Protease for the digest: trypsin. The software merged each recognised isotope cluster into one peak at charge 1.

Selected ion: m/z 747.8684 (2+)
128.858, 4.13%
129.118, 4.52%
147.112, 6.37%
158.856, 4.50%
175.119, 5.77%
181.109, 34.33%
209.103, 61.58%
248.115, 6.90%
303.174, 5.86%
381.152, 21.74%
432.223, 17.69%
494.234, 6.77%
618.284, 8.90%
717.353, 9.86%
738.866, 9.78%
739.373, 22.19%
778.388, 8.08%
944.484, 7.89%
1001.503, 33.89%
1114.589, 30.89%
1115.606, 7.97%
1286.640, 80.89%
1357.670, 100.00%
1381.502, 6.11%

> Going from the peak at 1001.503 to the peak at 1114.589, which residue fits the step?
The match is leucine or isoleucine (L/I): gap 113.086, residue mass 113.084.

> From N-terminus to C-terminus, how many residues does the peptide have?
15 residues in total.

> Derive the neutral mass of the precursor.
Subtract 1.00728 from the m/z and multiply the result by 2: 1493.722 Da.

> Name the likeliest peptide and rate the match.
HAGDLGNIVADEAGR - secure

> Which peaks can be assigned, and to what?
y1 +R 175.119
y3 +AG 303.174
y4 +E 432.223
y6 +AD 618.284
y7 +V 717.353
y9 +NI 944.484
y10 +G 1001.503
y11 +L 1114.589
y13 +GD 1286.640
y14 +A 1357.670
b2 +HA 209.103
b4 +GD 381.152
b5 +L 494.234
b8 +GNI 778.388
b3-H2O 248.115
a2 181.109
p-H2O²⁺ 738.866

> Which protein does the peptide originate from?
Extracellular superoxide dismutase [Cu-Zn] (LOC113509055, A0A7E5X4I1, Trichoplusia ni), residues 159 to 173.

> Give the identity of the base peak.
The signal at m/z 1357.670 is annotated y14: the last 14 residues (AGDLGNIVADEAGR), charge 1+.

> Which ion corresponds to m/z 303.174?
Identity of m/z 303.174: y3 - the last 3 residues (AGR), charge 1+.

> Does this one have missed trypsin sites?
No.